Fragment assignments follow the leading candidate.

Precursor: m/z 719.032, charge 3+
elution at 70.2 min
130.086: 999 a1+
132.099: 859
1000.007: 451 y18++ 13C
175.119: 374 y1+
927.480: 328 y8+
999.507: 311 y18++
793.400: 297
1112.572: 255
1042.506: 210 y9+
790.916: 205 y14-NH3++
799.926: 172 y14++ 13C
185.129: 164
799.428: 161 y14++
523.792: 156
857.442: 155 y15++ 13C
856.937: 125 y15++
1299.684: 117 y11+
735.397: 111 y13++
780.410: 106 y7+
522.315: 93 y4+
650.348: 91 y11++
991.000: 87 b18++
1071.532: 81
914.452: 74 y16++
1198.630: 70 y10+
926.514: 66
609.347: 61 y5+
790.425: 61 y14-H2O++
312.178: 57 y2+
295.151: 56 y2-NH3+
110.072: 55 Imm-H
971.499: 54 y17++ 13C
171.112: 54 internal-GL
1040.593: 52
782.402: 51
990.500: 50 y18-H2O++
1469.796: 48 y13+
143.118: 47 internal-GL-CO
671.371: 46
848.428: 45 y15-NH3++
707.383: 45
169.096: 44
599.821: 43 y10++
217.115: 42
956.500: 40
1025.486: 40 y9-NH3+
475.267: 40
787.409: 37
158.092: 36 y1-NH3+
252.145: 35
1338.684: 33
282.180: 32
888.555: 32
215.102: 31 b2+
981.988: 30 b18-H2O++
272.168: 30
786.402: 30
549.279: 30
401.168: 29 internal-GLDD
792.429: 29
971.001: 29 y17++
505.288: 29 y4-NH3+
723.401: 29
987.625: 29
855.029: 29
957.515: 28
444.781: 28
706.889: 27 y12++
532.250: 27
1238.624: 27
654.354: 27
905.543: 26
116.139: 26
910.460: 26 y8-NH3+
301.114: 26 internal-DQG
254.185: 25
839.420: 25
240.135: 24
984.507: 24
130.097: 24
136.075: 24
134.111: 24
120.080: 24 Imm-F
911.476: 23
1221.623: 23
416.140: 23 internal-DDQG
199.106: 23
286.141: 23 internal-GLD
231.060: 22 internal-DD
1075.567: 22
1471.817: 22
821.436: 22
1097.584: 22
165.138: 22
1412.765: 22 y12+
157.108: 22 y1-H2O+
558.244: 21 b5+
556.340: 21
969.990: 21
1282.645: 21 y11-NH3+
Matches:
* [Dimethyl]-EGLDDQGLTK[Dimethyl]DFGNSPLHR (good, 90%)
Calculated monoisotopic mass: 2154.0705 Da
Protein match: Polypyrimidine tract-binding protein 2 (Ptbp2, Q91Z31)
Position in protein: 420-438
Protein's organism: Mus musculus
Neutral mass: 2154.074 Da
Residues the ladder does not order: G13-N14, P16-L17

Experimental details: Organism: Mus musculus. Conditions of this sample: strain: C57BL/6; material: primary cortical neurons (embryonic, 7 days in vitro); medium: neurobasal medium with B27; extract: N-terminal peptide enrichment (TAILS); fraction: fraction 2. Digestion enzyme: trypsin. Data were collected with HCD fragmentation on LTQ Orbitrap.